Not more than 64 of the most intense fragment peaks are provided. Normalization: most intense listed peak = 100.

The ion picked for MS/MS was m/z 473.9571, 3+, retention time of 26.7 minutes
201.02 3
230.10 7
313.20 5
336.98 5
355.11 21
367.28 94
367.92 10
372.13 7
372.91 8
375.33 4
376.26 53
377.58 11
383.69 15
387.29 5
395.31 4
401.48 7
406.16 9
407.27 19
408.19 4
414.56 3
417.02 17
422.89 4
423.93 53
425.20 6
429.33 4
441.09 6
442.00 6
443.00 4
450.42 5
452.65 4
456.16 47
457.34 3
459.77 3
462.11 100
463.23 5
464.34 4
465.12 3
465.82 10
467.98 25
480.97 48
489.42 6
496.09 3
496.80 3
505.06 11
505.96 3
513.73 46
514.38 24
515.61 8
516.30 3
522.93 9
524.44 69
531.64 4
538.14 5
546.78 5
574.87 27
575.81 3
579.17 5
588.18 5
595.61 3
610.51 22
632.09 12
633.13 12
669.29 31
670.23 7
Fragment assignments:
b2	201.02
y2(2+)	367.28
y1	376.26
y6(3+)	383.69
y3(2+)	423.93
p-18(3+)	467.98
y4(2+)	480.97
b8(2+)	522.93
y5(2+)	524.44
y6(2+)	574.87
y7(2+)	610.51
Assignment: EAATSNLK[TMT6plex]K[TMT6plex]
Reliability: 99%
Theoretical neutral mass: 1418.8499 Da
Intensity explained: 43%
Backbone bonds with an ion: 7 of 8
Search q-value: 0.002
Precursor neutral mass: 1418.849 Da
Order taken from the database: E1-A2

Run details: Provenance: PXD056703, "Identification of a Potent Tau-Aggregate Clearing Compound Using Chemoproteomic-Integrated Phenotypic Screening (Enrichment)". This sample is of Homo sapiens origin. Recorded for this sample: strain: SH-SY5Y; material: cell lysate; extract: streptavidin enrichment of probe-labelled proteins. Proteins were digested with trypsin. Tandem mass spectra were obtained on Orbitrap Fusion Lumos by means of CID fragmentation. Fragment m/z values are accurate only to about 0.5.